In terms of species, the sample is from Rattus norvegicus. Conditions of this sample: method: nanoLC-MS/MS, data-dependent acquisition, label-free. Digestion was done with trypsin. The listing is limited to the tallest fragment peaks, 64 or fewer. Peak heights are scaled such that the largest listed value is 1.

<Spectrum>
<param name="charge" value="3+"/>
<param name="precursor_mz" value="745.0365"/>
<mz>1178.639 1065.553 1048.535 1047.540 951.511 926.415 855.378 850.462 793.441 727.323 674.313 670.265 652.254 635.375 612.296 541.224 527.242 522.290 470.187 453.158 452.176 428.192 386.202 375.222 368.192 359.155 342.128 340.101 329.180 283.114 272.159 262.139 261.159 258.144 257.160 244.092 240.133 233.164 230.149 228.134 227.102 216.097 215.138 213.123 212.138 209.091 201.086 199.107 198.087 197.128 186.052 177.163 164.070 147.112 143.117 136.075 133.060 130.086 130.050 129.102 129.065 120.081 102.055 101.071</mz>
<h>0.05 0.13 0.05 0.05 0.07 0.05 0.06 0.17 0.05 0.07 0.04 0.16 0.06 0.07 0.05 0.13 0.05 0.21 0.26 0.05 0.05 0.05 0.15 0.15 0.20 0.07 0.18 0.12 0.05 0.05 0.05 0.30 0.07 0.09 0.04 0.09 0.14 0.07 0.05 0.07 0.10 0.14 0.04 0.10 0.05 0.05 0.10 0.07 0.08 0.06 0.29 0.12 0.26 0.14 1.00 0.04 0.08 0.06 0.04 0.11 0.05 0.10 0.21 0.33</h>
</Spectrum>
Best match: [+57.0215]-LSQPEDQAEINTGSALFIDK
Match probability: 0.70
Other candidates: something unlisted (confidence 0.30)
Precursor neutral mass: 2232.088 Da
Explained peaks:
147.11	y(1)
262.14	y(2)
375.22	y(3)
522.29	y(4)
635.38	y(5)
793.44	y(7)
850.46	y(8)
951.51	y(9)
1065.55	y(10)
1178.64	y(11)
258.14	b(2)
386.20	b(3)
612.30	b(5)
727.32	b(6)
855.38	b(7)
926.42	b(8)
129.10	y(1)-H2O
130.09	y(1)-NH3
1047.54	y(10)-H2O
1048.54	y(10)-NH3
240.13	b(2)-H2O
368.19	b(3)-H2O
143.12	a(1)
230.15	a(2)
198.09	int. SQ-H2O
199.11	int. PE-CO
201.09	int. AE
209.09	int. PE-H2O
216.10	int. SQ
227.10	int. PE
228.13	int. IN
233.16	int. LF-CO
244.09	int. DQ
261.16	int. LF
272.16	int. SAL
329.18	int. INT
342.13	int. PED
470.19	int. QPED
541.22	int. PEDQA
670.27	int. PEDQAE
101.07	imm. Q
102.06	imm. E
120.08	imm. F